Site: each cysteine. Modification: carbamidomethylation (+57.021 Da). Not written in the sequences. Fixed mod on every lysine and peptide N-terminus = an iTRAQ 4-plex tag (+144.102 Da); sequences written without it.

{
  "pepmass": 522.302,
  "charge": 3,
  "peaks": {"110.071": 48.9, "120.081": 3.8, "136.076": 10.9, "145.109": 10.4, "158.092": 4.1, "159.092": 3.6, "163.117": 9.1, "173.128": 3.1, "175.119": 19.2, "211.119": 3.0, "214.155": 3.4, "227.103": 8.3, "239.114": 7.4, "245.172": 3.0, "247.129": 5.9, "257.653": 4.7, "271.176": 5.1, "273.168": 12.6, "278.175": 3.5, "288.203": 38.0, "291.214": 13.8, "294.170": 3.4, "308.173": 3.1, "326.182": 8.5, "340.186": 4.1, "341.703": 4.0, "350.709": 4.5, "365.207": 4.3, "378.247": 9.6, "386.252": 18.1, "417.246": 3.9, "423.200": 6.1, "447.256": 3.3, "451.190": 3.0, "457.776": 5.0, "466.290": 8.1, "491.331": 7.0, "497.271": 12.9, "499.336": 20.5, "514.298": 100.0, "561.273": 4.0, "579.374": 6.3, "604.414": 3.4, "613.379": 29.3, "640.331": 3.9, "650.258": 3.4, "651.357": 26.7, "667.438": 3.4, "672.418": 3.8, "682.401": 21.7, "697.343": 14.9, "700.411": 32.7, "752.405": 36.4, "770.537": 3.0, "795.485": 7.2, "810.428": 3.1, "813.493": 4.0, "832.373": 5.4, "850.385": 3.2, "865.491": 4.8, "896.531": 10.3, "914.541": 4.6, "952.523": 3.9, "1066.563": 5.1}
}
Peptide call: QLLNSITHPEIR (prob. 99%)
Calculated mass: 1563.8855 Da
Share of listed intensity explained: 75%
Cleavages seen: 11 of 11
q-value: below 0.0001
From protein: Dephospho-CoA kinase domain-containing protein (Dcakd, Q8BHC4)
Order not shown by the fragments: none
Fragment annotation: 110.071 Imm-H; 145.109 intact tag; 158.092 y1-NH3; 175.119 y1; 211.119 internal TH-CO; 227.103 internal PE; 239.114 internal TH; 245.172 a1; 257.653 y4++; 271.176 y2-NH3; 273.168 b1; 288.203 y2; 326.182 y5++; 340.186 internal PEI; 386.252 b2; 417.246 y3; 497.271 y4-NH3; 499.336 b3; 514.298 y4; 613.379 b4; 651.357 y5; 672.418 a5; 682.401 b5-H2O; 700.411 b5; 752.405 y6; 795.485 b6-H2O; 813.493 b6; 865.491 y7; 896.531 b7-H2O; 914.541 b7; 952.523 y8; 1066.563 y9

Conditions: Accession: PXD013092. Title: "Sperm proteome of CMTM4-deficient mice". Sample: Mus musculus. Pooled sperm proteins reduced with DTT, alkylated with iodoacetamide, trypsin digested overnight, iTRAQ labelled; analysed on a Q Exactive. Recorded for this sample: material: sperm; itraq mix: Cmtm4 knockout and wild type. Peptides were produced with trypsin as the protease. Spectrometer: Q Exactive.